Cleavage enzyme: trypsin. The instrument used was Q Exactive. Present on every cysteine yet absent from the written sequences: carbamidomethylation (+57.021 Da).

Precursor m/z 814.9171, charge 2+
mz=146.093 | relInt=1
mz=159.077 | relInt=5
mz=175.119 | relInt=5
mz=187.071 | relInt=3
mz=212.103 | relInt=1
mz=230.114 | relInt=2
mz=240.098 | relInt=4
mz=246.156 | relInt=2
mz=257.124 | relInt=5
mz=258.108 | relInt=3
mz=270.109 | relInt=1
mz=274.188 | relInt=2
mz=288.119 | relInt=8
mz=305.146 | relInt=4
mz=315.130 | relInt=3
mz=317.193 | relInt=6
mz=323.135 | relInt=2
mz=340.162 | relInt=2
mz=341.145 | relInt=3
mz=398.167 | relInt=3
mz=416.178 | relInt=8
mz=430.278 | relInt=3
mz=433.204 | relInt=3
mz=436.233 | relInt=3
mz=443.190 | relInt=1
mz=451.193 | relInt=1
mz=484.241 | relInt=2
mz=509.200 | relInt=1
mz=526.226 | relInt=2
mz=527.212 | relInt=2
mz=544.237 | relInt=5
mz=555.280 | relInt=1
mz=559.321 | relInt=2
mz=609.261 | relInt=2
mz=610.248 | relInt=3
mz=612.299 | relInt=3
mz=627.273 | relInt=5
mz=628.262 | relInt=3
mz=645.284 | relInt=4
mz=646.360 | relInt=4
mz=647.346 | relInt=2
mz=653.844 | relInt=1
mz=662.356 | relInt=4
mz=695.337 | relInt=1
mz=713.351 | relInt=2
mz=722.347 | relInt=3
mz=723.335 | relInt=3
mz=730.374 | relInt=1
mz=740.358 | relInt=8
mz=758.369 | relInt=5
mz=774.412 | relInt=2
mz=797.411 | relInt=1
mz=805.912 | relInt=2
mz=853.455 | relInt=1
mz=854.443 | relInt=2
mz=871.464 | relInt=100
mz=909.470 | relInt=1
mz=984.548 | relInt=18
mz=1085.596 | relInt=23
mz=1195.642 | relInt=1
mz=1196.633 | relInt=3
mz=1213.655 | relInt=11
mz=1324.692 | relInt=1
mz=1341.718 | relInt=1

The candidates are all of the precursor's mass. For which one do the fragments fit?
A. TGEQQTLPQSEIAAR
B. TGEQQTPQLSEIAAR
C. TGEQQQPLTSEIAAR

A, TGEQQTLPQSEIAAR. Matched b and y ions by option: 18 for A, 15 for B and 13 for C.

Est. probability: 0.99
Interpreted peaks: 871.46 y8; 1085.60 y10; 984.55 y9; 1213.66 y11; 740.36 b7-H2O; 416.18 b4; 288.12 b3; 317.19 y3; 627.27 b6-H2O; 544.24 b5; 175.12 y1; 257.12 int(QQ); 758.37 b7; 159.08 b2; 645.28 b6; 240.10 int(EQ-H2O); 662.36 y12-H2O(2+); 430.28 y4; 258.11 int(EQ); 436.23 y8(2+); 315.13 int(GEQ); 628.26 b6-NH3; 1196.63 y11-NH3; 187.07 int(GE); 398.17 b4-H2O; 246.16 y2; 526.23 b5-H2O; 774.41 y7; 527.21 b5-NH3; 230.11 int(QT); 854.44 y8-NH3; 805.91 precursor-H2O(2+); 559.32 y5; 1195.64 y11-H2O; 555.28 int(PQSEI); 853.46 y8-H2O; 1341.72 y12; 212.10 int(QT-H2O); 730.37 a7; 443.19 int(GEQQ); 270.11 b3-H2O; 1324.69 y12-NH3